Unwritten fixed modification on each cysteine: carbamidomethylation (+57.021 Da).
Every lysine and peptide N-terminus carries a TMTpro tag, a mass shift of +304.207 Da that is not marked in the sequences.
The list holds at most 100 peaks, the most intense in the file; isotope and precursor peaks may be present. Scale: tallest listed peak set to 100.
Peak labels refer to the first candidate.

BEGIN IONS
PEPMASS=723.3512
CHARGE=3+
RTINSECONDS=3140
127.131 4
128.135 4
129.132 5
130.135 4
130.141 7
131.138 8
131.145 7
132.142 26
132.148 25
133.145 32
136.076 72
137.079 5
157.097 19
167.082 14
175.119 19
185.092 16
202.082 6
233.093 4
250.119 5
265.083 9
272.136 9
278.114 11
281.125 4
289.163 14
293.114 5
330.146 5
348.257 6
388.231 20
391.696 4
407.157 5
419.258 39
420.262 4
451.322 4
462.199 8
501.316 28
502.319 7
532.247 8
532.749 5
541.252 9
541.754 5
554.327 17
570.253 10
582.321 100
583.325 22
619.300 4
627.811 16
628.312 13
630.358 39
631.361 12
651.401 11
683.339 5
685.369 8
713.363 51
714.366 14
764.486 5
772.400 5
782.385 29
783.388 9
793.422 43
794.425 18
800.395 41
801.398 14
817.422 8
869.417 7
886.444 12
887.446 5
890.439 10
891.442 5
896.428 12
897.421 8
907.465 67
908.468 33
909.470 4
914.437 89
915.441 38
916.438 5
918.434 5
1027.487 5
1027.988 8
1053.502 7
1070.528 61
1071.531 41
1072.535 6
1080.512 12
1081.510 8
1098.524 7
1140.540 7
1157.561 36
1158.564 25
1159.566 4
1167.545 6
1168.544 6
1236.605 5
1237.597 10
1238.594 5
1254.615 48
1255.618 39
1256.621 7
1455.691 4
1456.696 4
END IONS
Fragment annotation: 175.119 -> y1 +R, 289.163 -> y2 +N, 388.231 -> y3 +V, 501.316 -> y4 +I, 630.358 -> y5 +E, 793.422 -> y6 +Y, 907.465 -> y7 +N, 1070.528 -> y8 +Y, 1157.561 -> y9 +S, 1254.615 -> y10 +P, 627.811 -> y10^2+, 1455.691 -> y12 +SN, 419.258 -> b1 +N, 582.321 -> b2 +Y, 713.363 -> b3 +M, 800.395 -> b4 +S, 914.437 -> b5 +N, 1098.524 -> b7 +PS, 272.136 -> y2-NH3, 890.439 -> y7-NH3, 1053.502 -> y8-NH3, 1140.540 -> y9-NH3, 1236.605 -> y10-H2O, 1237.597 -> y10-NH3, 619.300 -> y10-NH3^2+, 782.385 -> b4-H2O, 896.428 -> b5-H2O, 1080.512 -> b7-H2O, 554.327 -> a2, 685.369 -> a3, 772.400 -> a4, 886.444 -> a5, 157.097 -> internal-PS-CO, 167.082 -> internal-PS-H2O, 185.092 -> internal-PS, 202.082 -> internal-SN, 250.119 -> internal-YN-CO, 278.114 -> internal-YN, 293.114 -> internal-YE, 407.157 -> internal-NYE, 462.199 -> internal-NPSY, 136.076 -> immonium Y, 127.131 -> tag reporter, 128.135 -> tag reporter, 129.132 -> tag reporter, 130.135 -> tag reporter, 130.141 -> tag reporter, 131.138 -> tag reporter, 131.145 -> tag reporter, 132.142 -> tag reporter, 132.148 -> tag reporter, 133.145 -> tag reporter, 137.079 -> immonium Y isotope, 420.262 -> b1 isotope, 502.319 -> y4 isotope, 583.325 -> b2 isotope, 628.312 -> y10^2+ isotope, 631.361 -> y5 isotope, 714.366 -> b3 isotope, 783.388 -> b4-H2O isotope, 794.425 -> y6 isotope, 801.398 -> b4 isotope, 887.446 -> a5 isotope, 891.442 -> y7-NH3 isotope, 908.468 -> y7 isotope, 909.470 -> y7 2nd isotope, 915.441 -> b5 isotope, 916.438 -> b5 2nd isotope, 1071.531 -> y8 isotope, 1072.535 -> y8 2nd isotope, 1081.510 -> b7-H2O isotope, 1158.564 -> y9 isotope, 1159.566 -> y9 2nd isotope, 1238.594 -> y10-NH3 isotope, 1255.618 -> y10 isotope, 1256.621 -> y10 2nd isotope, 1456.696 -> y12 isotope
Interpretation: NYMSNPSYNYEIVNR (near certain, 99%)
Precursor error: -0.5 ppm | Cleavages seen: 14 of 14 | Protein match: Cytoplasmic dynein 1 heavy chain 1 (Dync1h1, Q9JHU4) | Position in protein: 3368-3382 | Taxon: Mus musculus | Precursor neutral mass: 2167.032 Da | Residues the ladder does not order: none

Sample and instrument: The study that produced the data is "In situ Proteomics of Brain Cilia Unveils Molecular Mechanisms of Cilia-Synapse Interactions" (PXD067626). Sample source (organism): Mus musculus. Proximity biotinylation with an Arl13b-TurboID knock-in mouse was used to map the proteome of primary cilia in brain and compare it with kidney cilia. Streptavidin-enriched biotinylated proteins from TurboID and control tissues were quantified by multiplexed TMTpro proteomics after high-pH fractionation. Recorded for this sample: extract: streptavidin-enriched biotinylated proteins; fraction: fraction 5. Proteins were cut into peptides with trypsin. Peptide fragmentation: HCD.